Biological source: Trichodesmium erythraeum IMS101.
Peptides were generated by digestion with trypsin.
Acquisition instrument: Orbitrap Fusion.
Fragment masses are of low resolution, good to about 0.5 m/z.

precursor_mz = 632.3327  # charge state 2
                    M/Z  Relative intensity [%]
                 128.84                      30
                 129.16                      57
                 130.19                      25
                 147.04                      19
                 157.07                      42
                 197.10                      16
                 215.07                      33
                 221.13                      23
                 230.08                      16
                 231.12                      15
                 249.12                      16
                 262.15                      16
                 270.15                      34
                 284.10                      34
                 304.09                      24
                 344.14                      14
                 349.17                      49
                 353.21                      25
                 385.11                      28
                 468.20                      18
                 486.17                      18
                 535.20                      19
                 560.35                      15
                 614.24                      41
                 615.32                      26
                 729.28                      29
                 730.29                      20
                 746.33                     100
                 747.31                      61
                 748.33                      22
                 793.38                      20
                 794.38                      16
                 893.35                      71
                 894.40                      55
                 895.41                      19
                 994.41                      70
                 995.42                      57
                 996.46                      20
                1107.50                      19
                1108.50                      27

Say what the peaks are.
147.04 y1 +K | 349.17 y3 +TT | 535.20 y5 +GE | 746.33 y7 +NP | 893.35 y8 +F | 994.41 y9 +T | 1107.50 y10 +L | 157.07 b2 +GV | 270.15 b3 +L | 230.08 y2-H2O | 353.21 b4-H2O | 129.16 a2 | 614.24 b6-H2O or y6-H2O | 729.28 b7 or y7-NH3 | 747.31 y7+i

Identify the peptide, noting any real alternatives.
GVLTFNPGETTK
Confidence: 0.99

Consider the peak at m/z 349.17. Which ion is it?
Ion: y3. m/z: 349.17. Corresponds to the last 3 residues (TTK), charge 1+.